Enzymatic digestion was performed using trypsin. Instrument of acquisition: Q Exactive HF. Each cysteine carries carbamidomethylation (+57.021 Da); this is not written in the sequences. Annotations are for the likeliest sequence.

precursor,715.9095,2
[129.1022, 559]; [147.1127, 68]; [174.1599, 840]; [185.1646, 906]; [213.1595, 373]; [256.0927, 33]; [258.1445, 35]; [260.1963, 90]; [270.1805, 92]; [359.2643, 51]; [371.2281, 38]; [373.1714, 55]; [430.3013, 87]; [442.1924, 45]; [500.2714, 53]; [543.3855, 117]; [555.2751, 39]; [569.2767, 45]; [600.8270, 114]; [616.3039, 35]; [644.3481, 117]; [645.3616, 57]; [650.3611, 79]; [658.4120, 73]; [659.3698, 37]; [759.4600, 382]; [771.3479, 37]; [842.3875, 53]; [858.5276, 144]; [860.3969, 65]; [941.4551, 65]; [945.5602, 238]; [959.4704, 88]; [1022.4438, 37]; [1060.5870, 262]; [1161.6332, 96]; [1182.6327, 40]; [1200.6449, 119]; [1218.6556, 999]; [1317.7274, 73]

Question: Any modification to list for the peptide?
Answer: None.

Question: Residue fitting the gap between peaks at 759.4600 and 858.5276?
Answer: A residue mass of 99.0684, that of valine (V), matches the observed gap of 99.0676.

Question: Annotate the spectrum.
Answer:
  129.1022 y1-H2O
  147.1127 y1
  185.1646 a2
  213.1595 b2
  258.1445 internal-VGT
  260.1963 y2
  270.1805 b3
  359.2643 y3
  371.2281 b4
  373.1714 internal-VGTD
  430.3013 y4
  543.3855 y5
  555.2751 b6-H2O
  600.8270 y12-H2O 2+
  650.3611 y13-H2O 2+
  658.4120 y6
  659.3698 y13 2+
  759.4600 y7
  858.5276 y8
  945.5602 y9
  1060.5870 y10
  1161.6332 y11
  1200.6449 y12-H2O
  1218.6556 y12
  1317.7274 y13

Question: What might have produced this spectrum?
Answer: IVGTDSVTDLAVLK (0.99)

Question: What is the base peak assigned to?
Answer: At m/z 1218.6556: y12, corresponding to the last 12 residues (GTDSVTDLAVLK), charge 1+.